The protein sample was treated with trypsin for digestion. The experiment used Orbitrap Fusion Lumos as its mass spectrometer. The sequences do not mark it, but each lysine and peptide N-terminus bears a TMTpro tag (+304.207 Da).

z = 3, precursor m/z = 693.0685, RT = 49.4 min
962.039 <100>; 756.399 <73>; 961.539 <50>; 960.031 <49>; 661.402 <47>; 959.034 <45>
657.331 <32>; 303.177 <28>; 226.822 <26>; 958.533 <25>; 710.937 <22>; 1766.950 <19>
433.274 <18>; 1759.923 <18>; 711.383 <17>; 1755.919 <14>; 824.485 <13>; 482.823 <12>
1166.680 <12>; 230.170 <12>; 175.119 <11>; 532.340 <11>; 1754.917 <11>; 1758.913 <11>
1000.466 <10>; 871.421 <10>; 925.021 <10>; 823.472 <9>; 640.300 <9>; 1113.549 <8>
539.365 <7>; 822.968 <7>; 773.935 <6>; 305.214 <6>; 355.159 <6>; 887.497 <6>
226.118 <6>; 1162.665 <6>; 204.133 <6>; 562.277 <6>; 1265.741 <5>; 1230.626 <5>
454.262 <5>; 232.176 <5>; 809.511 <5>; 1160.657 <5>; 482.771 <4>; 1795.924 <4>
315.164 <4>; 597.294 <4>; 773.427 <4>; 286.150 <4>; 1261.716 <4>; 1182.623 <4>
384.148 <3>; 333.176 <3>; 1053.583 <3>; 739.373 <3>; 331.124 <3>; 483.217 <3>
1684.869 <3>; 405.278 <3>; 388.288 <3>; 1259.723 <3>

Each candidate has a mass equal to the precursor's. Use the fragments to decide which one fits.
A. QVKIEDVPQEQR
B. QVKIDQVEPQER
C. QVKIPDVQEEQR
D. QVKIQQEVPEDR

Selected: A, QVKIEDVPQEQR. Matched b and y ions by option: 15 for A, 9 for B, 10 for C and 9 for D.

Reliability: secure, 99%
What each peak is: 175.119 [y1], 303.177 [y2], 657.331 [y5], 756.399 [y6], 871.421 [y7], 1000.466 [y8], 1113.549 [y9], 773.427 [y10++], 822.968 [y11++], 433.274 [b1], 532.340 [b2], 482.823 [b3++], 539.365 [b4++], 661.402 [b6++], 710.937 [b7++], 286.150 [y2-NH3], 640.300 [y5-NH3], 739.373 [y6-NH3], 405.278 [a1], 355.159 [int PQE], 483.217 [int PQEQ], 305.214 [cleaved tag], 773.935 [y10++ M+1], 823.472 [y11++ M+1]